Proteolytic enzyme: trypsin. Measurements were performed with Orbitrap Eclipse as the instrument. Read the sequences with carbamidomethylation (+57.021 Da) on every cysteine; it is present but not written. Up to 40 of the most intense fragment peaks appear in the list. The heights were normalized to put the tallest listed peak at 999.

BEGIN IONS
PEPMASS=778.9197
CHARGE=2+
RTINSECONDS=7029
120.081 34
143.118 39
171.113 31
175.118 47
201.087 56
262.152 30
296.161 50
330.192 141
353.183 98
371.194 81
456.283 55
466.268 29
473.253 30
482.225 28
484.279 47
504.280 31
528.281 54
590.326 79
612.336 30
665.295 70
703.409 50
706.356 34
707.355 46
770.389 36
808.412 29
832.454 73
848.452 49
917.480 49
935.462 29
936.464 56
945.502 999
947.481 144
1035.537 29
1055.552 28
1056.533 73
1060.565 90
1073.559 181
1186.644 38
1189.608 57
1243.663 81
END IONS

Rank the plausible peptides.
EALGLQPGSTVEISR [99%]

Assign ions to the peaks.
y1 = 175.118 | y2 = 262.152 | y4 = 504.280 | y8 = 848.452 | y9 = 945.502 | y9^2+ = 473.253 | y10 = 1073.559 | y11 = 1186.644 | y12 = 1243.663 | b2 = 201.087 | b4 = 371.194 | b5 = 484.279 | b6 = 612.336 | y10-H2O = 1055.552 | y10-NH3 = 1056.533 | y10-H2O^2+ = 528.281 | b3-H2O = 296.161 | b4-H2O = 353.183 | b5-H2O = 466.268 | b11-H2O = 1035.537 | a5 = 456.283 | int. LG-CO = 143.118 | int. LG = 171.113

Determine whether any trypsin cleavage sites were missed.
None.